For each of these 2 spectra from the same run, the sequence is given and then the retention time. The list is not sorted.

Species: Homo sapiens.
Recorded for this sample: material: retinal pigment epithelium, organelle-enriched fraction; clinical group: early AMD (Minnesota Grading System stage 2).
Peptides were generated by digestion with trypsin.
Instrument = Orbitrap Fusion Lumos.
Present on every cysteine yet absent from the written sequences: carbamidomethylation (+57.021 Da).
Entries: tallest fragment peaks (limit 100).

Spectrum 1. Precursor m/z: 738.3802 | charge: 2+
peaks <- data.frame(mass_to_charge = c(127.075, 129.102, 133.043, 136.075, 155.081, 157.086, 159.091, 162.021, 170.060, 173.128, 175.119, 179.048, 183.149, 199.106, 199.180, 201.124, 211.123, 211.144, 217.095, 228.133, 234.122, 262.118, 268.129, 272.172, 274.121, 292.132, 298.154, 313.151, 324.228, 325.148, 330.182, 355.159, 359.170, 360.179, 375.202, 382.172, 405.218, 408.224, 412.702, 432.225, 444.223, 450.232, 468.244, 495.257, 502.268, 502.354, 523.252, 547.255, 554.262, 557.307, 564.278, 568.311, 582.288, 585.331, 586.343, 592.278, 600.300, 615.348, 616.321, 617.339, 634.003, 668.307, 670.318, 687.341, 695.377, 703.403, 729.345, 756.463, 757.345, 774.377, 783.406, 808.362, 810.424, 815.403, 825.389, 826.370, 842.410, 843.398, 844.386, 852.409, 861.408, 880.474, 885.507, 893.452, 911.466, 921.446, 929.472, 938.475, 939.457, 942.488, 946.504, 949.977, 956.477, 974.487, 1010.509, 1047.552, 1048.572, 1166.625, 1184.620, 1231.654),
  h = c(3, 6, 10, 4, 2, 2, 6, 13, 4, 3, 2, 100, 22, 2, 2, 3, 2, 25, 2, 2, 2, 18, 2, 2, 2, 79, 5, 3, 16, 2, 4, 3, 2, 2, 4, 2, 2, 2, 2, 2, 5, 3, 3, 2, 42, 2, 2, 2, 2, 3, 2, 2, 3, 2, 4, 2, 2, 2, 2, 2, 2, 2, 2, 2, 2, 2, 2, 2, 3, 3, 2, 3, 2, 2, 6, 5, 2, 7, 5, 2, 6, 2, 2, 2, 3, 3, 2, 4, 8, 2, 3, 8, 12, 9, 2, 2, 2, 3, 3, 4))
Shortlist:
  FNIGGPTSSIPILC [99%]
Peak labels:
m/z 133.043: imm C(cam)
m/z 155.081: internal GP
m/z 173.128: internal SI-28
m/z 179.048: y1
m/z 183.149: internal IP-28
m/z 199.106: internal PT
m/z 201.124: internal SI
m/z 211.144: internal IP
m/z 228.133: internal NI
m/z 234.122: a2
m/z 262.118: b2
m/z 274.121: y2-18
m/z 292.132: y2
m/z 313.151: internal GGPT
m/z 324.228: internal IPI
m/z 375.202: b3
m/z 405.218: y3
m/z 432.225: b4
m/z 502.268: y4
m/z 615.348: y5
m/z 670.318: b7-17
m/z 687.341: b7
m/z 757.345: b8-17
m/z 774.377: b8
m/z 843.398: b9-18
m/z 844.386: b9-17
m/z 861.408: b9
m/z 956.477: b10-18
m/z 974.487: b10
m/z 1166.625: b12-18
m/z 1184.620: b12
Elution time: 139.0 minutes

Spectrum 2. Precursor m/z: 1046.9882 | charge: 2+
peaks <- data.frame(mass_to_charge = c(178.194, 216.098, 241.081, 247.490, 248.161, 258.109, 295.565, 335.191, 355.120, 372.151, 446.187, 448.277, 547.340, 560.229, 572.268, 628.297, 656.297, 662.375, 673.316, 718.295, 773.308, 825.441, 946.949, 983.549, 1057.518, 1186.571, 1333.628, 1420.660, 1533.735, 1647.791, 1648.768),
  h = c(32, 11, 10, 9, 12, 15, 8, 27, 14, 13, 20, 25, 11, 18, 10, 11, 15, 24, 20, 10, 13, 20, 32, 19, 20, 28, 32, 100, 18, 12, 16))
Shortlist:
  TSQENISFETMYDVLSTK [99%]
Peak labels:
m/z 216.098: internal SQ
m/z 248.161: y2
m/z 258.109: internal QE
m/z 335.191: y3
m/z 372.151: internal QEN
m/z 446.187: b4
m/z 448.277: y4
m/z 547.340: y5
m/z 560.229: b5
m/z 656.297: b6-17
m/z 662.375: y6
m/z 673.316: b6
m/z 825.441: y7
m/z 1057.518: y9
m/z 1186.571: y10
m/z 1333.628: y11
m/z 1420.660: y12
m/z 1533.735: y13
m/z 1647.791: y14
Elution time: 129.2 minutes